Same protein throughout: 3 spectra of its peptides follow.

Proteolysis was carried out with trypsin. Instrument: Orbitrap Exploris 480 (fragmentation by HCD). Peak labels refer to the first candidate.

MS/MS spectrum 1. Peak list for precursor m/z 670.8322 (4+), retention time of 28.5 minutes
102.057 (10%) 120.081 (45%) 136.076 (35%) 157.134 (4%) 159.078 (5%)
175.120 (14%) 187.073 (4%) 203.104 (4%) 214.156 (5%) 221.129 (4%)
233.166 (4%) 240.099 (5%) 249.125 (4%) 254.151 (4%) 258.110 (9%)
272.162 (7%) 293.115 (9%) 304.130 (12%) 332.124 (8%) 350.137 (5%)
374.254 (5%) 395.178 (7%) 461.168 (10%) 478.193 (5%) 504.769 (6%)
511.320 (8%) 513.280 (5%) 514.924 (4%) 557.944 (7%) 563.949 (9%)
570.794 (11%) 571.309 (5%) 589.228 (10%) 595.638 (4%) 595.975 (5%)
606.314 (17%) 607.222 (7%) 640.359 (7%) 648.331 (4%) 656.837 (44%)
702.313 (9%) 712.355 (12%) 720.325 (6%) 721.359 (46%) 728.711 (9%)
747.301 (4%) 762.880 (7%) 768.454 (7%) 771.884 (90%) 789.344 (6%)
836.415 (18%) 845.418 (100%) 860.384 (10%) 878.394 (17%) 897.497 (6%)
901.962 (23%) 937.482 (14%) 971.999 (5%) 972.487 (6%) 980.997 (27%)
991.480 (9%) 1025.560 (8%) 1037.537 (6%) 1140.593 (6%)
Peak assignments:
845.418,y14 2+
771.884,y13 2+
721.359,y12 2+
120.081,imm(F)
656.837,y11 2+
136.076,imm(Y)
980.997,y17 2+
901.962,y15 2+
836.415,y14-H2O 2+
606.314,y10 2+
878.394,b8
937.482,y16 2+
175.120,y1
712.355,y12-H2O 2+
570.794,y9 2+
461.168,b4-H2O
860.384,b8-H2O
589.228,b5-H2O
102.057,a1
293.115,int. YE
991.480,b9
258.110,int. EQ
702.313,b6-H2O
563.949,y14 3+
332.124,b3-H2O
1025.560,y8
762.880,y13-H2O 2+
272.162,int. ISA
768.454,y6
640.359,y5
972.487,y17-NH3 2+
1037.537,y18 2+
1140.593,y9
789.344,b7-H2O
897.497,y7
720.325,b6
504.769,y8-NH3 2+
513.280,y8 2+
971.999,y17-H2O 2+
240.099,int. EQ-H2O
374.254,y3
350.137,b3
478.193,int. GYEQ
159.078,a2
221.129,int. FT-CO
648.331,y11-NH3 2+
514.924,y13 3+
254.151,int. ISA-H2O
187.073,b2
249.125,int. FT
Peptide call: EGYEQISAIFTETADQEKEHAKR
Confidence in the match: 99%
Also possible: -

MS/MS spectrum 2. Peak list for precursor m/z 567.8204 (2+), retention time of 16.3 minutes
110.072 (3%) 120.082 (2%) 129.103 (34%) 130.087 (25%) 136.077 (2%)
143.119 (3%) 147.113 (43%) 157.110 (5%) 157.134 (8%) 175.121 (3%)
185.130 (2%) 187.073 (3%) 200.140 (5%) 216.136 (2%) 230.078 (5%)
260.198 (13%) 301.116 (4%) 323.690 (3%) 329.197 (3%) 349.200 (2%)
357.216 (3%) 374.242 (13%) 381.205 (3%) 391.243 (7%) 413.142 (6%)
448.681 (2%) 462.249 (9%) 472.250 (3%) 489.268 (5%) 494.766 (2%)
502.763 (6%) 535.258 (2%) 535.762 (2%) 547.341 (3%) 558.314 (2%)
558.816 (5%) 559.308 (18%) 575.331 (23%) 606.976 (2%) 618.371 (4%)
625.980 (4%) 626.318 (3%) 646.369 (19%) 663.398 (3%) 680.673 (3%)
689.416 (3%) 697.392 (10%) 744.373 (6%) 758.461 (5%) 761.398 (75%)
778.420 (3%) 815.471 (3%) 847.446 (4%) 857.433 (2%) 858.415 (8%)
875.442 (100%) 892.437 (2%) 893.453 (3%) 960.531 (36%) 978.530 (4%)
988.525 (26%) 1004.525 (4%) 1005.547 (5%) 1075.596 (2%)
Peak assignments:
875.442,b8
761.398,b7
147.113,y1
960.531,a9
129.103,y1-H2O
988.525,b9
130.087,y1-NH3
575.331,b5
646.369,b6
559.308,precursor-NH3 2+
374.242,y3
260.198,y2
462.249,b4
858.415,b8-NH3
157.134,int. AL-CO
744.373,b7-NH3
558.816,precursor-H2O 2+
230.078,int. DN
489.268,y4
978.530,y9
618.371,a6
847.446,a8
301.116,int. ADN
381.205,b7 2+
357.216,y3-NH3
323.690,b6 2+
547.341,a5
187.073,int. AD
815.471,y8
136.077,imm(Y)
494.766,b9 2+
857.433,b8-H2O
185.130,int. AL
Peptide call: RYAALADNIK
Confidence in the match: 99%
Also possible: -

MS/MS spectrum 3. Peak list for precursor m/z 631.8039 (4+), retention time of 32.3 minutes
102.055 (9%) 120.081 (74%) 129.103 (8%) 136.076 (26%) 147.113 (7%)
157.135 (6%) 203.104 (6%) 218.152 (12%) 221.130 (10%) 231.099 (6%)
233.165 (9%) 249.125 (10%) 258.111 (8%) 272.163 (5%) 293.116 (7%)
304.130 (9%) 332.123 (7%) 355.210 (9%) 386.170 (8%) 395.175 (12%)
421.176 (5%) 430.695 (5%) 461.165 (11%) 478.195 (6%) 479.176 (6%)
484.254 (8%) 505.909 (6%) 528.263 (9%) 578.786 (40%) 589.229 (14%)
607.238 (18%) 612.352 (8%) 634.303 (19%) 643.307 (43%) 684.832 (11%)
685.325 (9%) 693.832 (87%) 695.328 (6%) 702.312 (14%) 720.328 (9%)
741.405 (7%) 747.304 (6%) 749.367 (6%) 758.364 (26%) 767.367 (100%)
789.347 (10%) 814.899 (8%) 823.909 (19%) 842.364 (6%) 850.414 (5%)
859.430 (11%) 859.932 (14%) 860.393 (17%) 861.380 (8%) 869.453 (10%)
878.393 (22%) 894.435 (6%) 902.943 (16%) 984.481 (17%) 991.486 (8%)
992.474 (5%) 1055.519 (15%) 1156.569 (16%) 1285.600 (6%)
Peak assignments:
767.367,y13 2+
693.832,y12 2+
120.081,imm(F)
643.307,y11 2+
578.786,y10 2+
136.076,imm(Y)
758.364,y13-H2O 2+
878.393,b8
823.909,y14 2+
634.303,y11-H2O 2+
607.238,b5
984.481,y8
860.393,b8-H2O
902.943,y16 2+
1156.569,y10
1055.519,y9
589.229,b5-H2O
702.312,b6-H2O
859.932,y15 2+ M+1
218.152,y2
859.430,y15 2+
461.165,b4-H2O
684.832,y12-H2O 2+
789.347,b7-H2O
221.130,int. FT-CO
249.125,int. FT
869.453,y7
685.325,y12-NH3 2+
355.210,y3
720.328,b6
528.263,y9 2+
102.055,a1
991.486,b9
612.352,y5
258.111,int. EQ
129.103,y1-H2O
814.899,y14-H2O 2+
484.254,y4
332.123,b3-H2O
293.116,int. YE
147.113,y1
203.104,int. TE-CO
1285.600,y11
478.195,int. GYEQ
479.176,b4
894.435,y16-NH3 2+
231.099,int. TE
421.176,int. YEQ
272.163,int. ISA
850.414,y15-H2O 2+
Peptide call: EGYEQISAIFTETADQEKEHAK
Confidence in the match: 99%
Also possible: -

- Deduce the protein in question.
  Rubrerythrin (C3Y92_16245, A0A4P6HN74, Solidesulfovibrio carbinolicus).

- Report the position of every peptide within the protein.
  EGYEQISAIFTETADQEKEHAK (37-58), EGYEQISAIFTETADQEKEHAKR (37-59), RYAALADNIK (134-143).

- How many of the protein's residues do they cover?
  Coverage by residue: 33 of 191 (17%).